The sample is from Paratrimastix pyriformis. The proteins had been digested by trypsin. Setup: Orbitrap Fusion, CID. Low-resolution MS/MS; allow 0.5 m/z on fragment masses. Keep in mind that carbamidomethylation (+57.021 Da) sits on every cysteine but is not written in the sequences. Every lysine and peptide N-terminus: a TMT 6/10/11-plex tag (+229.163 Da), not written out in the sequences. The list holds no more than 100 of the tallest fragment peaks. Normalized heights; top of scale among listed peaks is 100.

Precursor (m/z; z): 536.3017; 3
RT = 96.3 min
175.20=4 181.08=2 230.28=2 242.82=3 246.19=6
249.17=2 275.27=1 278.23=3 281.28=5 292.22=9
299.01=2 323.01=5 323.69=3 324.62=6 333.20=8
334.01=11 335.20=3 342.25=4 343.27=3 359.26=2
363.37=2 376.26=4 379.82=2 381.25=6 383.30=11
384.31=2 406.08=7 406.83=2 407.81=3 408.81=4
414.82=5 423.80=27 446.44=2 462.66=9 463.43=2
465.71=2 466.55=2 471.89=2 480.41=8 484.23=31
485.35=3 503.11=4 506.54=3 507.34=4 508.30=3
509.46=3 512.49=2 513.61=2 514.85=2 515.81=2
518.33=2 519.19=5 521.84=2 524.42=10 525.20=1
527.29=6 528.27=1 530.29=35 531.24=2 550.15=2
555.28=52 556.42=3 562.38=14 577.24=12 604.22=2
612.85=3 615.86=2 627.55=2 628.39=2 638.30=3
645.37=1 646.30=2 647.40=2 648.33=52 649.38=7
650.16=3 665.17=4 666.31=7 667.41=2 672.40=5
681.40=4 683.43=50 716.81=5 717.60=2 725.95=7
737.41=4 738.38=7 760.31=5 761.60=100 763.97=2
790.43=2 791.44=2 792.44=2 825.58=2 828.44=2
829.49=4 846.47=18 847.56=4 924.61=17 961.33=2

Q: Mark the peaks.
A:
175.20 y1
246.19 y2
383.30 y3
484.23 y4
555.28 y5
683.43 y6
342.25 y6²⁺
846.47 y7
423.80 y7²⁺
480.41 y8²⁺
577.24 b3
648.33 b4
761.60 b5
924.61 b6
462.66 b6²⁺
562.38 b8²⁺
333.20 y6-H2O²⁺
530.29 p-H2O³⁺
384.31 y3 M+1
485.35 y4 M+1
556.42 y5 M+1
649.38 b4 M+1
847.56 y7 M+1

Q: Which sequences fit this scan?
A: LYAALYQATHAR (0.99)

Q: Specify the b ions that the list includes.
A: b3, b4, b5, b6 and b8.

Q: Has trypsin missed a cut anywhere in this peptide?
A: Missed cleavages: none.

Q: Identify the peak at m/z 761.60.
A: The peak at m/z 761.60 is b5: the first 5 residues (LYAAL), charge 1+.

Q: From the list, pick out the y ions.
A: y1, y2, y3, y4, y5, y6, y7 and y8.